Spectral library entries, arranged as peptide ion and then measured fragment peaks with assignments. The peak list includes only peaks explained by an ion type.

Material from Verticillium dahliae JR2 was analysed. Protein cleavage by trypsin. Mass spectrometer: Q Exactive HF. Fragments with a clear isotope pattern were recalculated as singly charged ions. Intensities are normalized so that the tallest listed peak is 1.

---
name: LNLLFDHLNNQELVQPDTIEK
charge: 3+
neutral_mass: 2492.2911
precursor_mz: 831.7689
mzs: [200.140, 211.108, 213.087, 215.138, 228.134, 233.165, 243.109, 243.135, 258.144, 261.160, 276.155, 296.126, 314.133, 341.218, 454.302, 490.288, 556.262, 605.312, 702.368, 812.406, 813.402, 853.460, 929.490, 966.540, 1042.582, 1080.575, 1171.609, 1194.623, 1434.689, 1451.733]
intensities: [0.14, 0.11, 0.03, 0.05, 0.60, 0.07, 0.03, 0.04, 0.09, 0.07, 0.08, 0.05, 0.13, 0.34, 0.03, 0.13, 0.04, 0.04, 1.00, 0.11, 0.45, 0.04, 0.37, 0.04, 0.19, 0.03, 0.11, 0.07, 0.07, 0.15]
ion: ["a2", "b2-NH3", "int(PD)", "int(TI)", "b2", "int(LF-CO)", "int(NQ)", "int(EL)", "y2-H2O", "int(LF)", "y2", "int(PDT-H2O)", "int(PDT)", "b3", "b4", "y4", "int(PDTIE)", "y5", "y6", "y7-H2O", "y7-NH3", "b7", "y8", "b8", "y9", "b9", "y10", "b10", "b12-NH3", "b12"]
Estimated probability: 0.99

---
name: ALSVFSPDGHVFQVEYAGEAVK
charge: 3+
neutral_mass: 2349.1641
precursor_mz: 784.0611
mzs: [185.129, 187.108, 195.088, 207.114, 235.107, 246.182, 254.150, 258.109, 272.160, 294.156, 316.165, 317.219, 334.176, 353.219, 407.167, 503.284, 506.238, 574.323, 653.302, 737.379, 866.426, 880.430, 908.431, 965.495, 1076.524, 1093.554, 1240.621, 1339.692, 1533.760, 1727.828, 1745.852, 1832.881, 1961.931, 1979.951, 2166.042]
intensities: [0.39, 0.14, 0.05, 0.06, 0.08, 0.13, 0.69, 0.08, 0.28, 0.05, 0.06, 0.16, 0.08, 0.19, 0.13, 0.24, 0.17, 0.18, 0.08, 0.32, 0.28, 0.05, 0.05, 0.29, 0.07, 0.16, 0.94, 0.37, 0.16, 0.07, 1.00, 0.71, 0.11, 0.64, 0.35]
ion: ["b2", "int(SV)", "int(GH)", "int(FS-CO)", "int(FS)", "y2", "b3-H2O", "int(AGE)", "b3", "int(GHV)", "int(SVF-H2O)", "y3", "int(SVF)", "b4-H2O", "int(PDGH)", "y5", "int(PDGHV)", "y6", "int(PDGHVF)", "y7", "y8", "b16-NH3^2+", "y17-NH3^2+", "y9", "y10-NH3", "y10", "y11", "y12", "y14", "y16-H2O", "y16", "y17", "y18-H2O", "y18", "y20"]
Estimated probability: 0.99

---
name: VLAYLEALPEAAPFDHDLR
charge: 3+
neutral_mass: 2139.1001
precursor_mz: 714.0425
mzs: [157.134, 169.097, 175.119, 185.128, 185.165, 199.108, 201.087, 201.122, 207.114, 213.160, 215.139, 227.103, 229.118, 235.107, 243.134, 249.159, 277.155, 284.197, 288.203, 298.140, 314.171, 348.193, 369.175, 477.231, 540.288, 655.315, 802.380, 899.437, 970.471, 1041.504, 1267.605, 1451.719]
intensities: [0.02, 0.02, 0.08, 0.03, 0.33, 0.06, 0.06, 0.02, 0.10, 0.32, 0.05, 0.10, 0.02, 0.11, 0.13, 0.08, 0.07, 0.17, 0.28, 0.17, 0.19, 0.10, 0.08, 0.08, 0.19, 0.02, 0.04, 0.57, 0.10, 0.18, 1.00, 0.02]
ion: ["int(LA-CO)", "int(AP)", "y1", "int(LA)", "a2", "int(PE-CO)", "int(EA)", "int(DL-CO)", "int(AY-CO)", "b2", "int(LE-CO)", "int(PE)", "int(DL)", "int(AY)", "int(LE)", "int(YL-CO)", "int(YL)", "b3", "y2", "int(PEA)", "int(LEA)", "int(LAY)", "int(PEAA)", "y8-NH3^2+", "y4", "y5", "y6", "y7", "y8", "y9", "y11", "y13"]
Estimated probability: 0.99

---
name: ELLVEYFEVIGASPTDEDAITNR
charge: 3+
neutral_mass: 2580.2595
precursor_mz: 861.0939
mzs: [185.092, 185.165, 199.107, 213.160, 215.139, 225.123, 229.119, 242.149, 243.134, 277.118, 293.111, 314.133, 338.206, 356.219, 376.186, 390.209, 437.276, 440.181, 455.287, 503.291, 539.249, 558.201, 574.332, 584.329, 600.781, 609.782, 689.354, 729.371, 747.398, 818.397, 876.443, 894.452, 933.417, 1023.495, 1034.481, 1113.495, 1122.562, 1131.527, 1218.559, 1271.598, 1289.586, 1328.602, 1346.622, 1441.663, 1459.685]
intensities: [0.02, 0.03, 0.02, 0.02, 0.16, 0.02, 0.03, 0.02, 0.19, 0.07, 0.03, 0.03, 0.10, 0.10, 0.06, 0.14, 0.04, 0.07, 0.03, 0.04, 0.03, 0.05, 0.25, 0.02, 0.02, 0.02, 0.09, 0.04, 0.03, 0.16, 0.02, 0.03, 0.14, 0.12, 0.13, 0.05, 0.07, 1.00, 0.22, 0.02, 0.07, 0.04, 0.26, 0.02, 0.03]
ion: ["int(SP)", "int(LV-CO)", "int(PT)", "int(LV)", "a2", "b2-H2O", "int(VE)", "int(IGA)", "b2", "int(FE)", "int(EY)", "int(PTD)", "b3-H2O", "b3", "int(FEV)", "y3", "b4-H2O", "int(EYF)", "b4", "y4", "int(VEYF)", "int(PTDED)", "y5", "b5", "y11-H2O^2+", "y11^2+", "y6", "b6-H2O", "b6", "y7", "b7-H2O", "b7", "y8", "b8", "y9", "y10-H2O", "b9", "y10", "y11", "y12-H2O", "y12", "y13-H2O", "y13", "y14-H2O", "y14"]
Estimated probability: 0.99